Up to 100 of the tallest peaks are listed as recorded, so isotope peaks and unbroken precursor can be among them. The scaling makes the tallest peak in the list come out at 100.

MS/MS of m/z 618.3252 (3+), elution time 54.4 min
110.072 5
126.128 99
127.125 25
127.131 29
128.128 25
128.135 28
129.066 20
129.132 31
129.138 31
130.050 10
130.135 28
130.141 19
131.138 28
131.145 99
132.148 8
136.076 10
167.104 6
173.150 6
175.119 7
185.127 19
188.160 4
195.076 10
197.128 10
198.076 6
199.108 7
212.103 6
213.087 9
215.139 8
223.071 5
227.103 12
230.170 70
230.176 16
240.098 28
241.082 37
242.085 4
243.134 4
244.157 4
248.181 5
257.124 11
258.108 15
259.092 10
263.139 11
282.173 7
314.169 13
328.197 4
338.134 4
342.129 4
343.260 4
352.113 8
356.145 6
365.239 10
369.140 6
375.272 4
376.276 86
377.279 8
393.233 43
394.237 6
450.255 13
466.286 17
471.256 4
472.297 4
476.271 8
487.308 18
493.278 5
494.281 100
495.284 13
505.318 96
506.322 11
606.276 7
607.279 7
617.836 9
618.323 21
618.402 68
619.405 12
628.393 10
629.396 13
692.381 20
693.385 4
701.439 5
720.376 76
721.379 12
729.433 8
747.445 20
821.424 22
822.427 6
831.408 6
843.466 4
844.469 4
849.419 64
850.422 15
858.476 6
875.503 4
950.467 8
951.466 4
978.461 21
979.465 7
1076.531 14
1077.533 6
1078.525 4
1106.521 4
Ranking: {"[+229.1629]-YTPEEEQELEK[+229.1629]": "confident, 99%"}
PTMs: a TMT 6/10/11-plex tag on the N-terminus and a TMT 6/10/11-plex tag on K11; Precursor error: +1.6 ppm; Bond coverage: 8 of 10; Species: Homo sapiens; Observed mass: 1851.954 Da
Identified fragments:
376.276	y1
505.318	y2
747.445	y4
875.503	y5
393.233	b1
494.281	b2
720.376	b4
849.419	b5
978.461	b6
1106.521	b7
487.308	y2-H2O
244.157	y2-H2O(2+)
729.433	y4-H2O
858.476	y5-NH3
476.271	b2-H2O
831.408	b5-H2O
365.239	a1
466.286	a2
692.381	a4
821.424	a5
950.467	a6
1078.525	a7
618.323	prec(3+)
199.108	int TP
215.139	int EL-CO
227.103	int PE
240.098	int EQ-H2O
241.082	int EE-H2O
243.134	int EL
258.108	int EQ
259.092	int EE
338.134	int PEE-H2O
356.145	int PEE
136.076	immonium Y
230.170	intact tag
126.128	reporter ion
127.125	reporter ion
127.131	reporter ion
128.128	reporter ion
128.135	reporter ion
129.132	reporter ion
129.138	reporter ion
130.135	reporter ion
130.141	reporter ion
131.138	reporter ion
131.145	reporter ion
132.148	reporter ion+i
242.085	int EE-H2O+i
377.279	y1+i
394.237	b1+i
495.284	b2+i
506.322	y2+i
693.385	a4+i
721.379	b4+i
822.427	a5+i
850.422	b5+i
951.466	a6+i
979.465	b6+i

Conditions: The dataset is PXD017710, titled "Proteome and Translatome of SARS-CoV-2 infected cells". The material is from Homo sapiens. Recorded for this sample: run type: fraction series; material: cells; fraction: 1. Proteins were proteolysed with trypsin. Setup: Q Exactive HF, HCD.